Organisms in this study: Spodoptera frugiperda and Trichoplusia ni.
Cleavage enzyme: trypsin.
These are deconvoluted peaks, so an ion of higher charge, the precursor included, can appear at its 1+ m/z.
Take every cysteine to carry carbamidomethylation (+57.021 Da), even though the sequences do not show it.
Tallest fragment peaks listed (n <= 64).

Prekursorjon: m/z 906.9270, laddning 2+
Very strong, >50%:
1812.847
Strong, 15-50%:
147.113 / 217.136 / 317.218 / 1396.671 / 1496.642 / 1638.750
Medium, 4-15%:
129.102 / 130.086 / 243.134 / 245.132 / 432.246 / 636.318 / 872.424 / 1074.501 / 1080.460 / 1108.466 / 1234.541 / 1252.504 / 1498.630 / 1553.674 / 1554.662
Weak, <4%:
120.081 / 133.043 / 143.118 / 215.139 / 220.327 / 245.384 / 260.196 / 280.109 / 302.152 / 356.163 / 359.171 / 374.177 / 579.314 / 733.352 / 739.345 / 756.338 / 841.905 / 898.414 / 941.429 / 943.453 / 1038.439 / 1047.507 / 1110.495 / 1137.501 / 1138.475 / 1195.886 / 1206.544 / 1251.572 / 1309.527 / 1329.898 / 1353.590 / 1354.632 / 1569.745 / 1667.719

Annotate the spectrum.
{"y1+ +K": 147.113, "y2+ +I": 260.196, "y3+ +G": 317.218, "y4+ +D": 432.246, "y5+ +F": 579.314, "y6+ +C": 739.345, "y8+ +AM": 941.429, "y12+": 1396.671, "y13++ +N(+0.98)": 756.338, "b2+ +ML": 245.132, "b3+ +G": 302.152, "b8+": 872.424, "b9+ +A": 943.453, "b10+ +M": 1074.501, "b11+ +C": 1234.541, "b13+ +FD": 1496.642, "b14+ +G": 1553.674, "y1-H2O+": 129.102, "y1-NH3+": 130.086, "a2+": 217.136, "a11+": 1206.544, "precursor-NH3++": 898.414, "precursor+": 1812.847, "internal LE-CO": 215.139, "internal LE": 243.134, "imm. F": 120.081, "imm. C(cam)": 133.043}

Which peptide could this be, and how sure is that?
MLGN(+0.98)GRLEAMCFDGIK, probability 99%

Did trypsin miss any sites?
Yes, 1: after R6.

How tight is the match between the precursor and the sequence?
The theoretical value, m/z 906.9257, yields a relative error of +1.4 ppm.

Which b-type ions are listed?
b2, b3, b8, b9, b10, b11, b13 and b14.

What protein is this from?
Eukaryotic translation initiation factor 4C (LOC118267011, A0A2H1WP48, Spodoptera frugiperda), residues 41 to 56.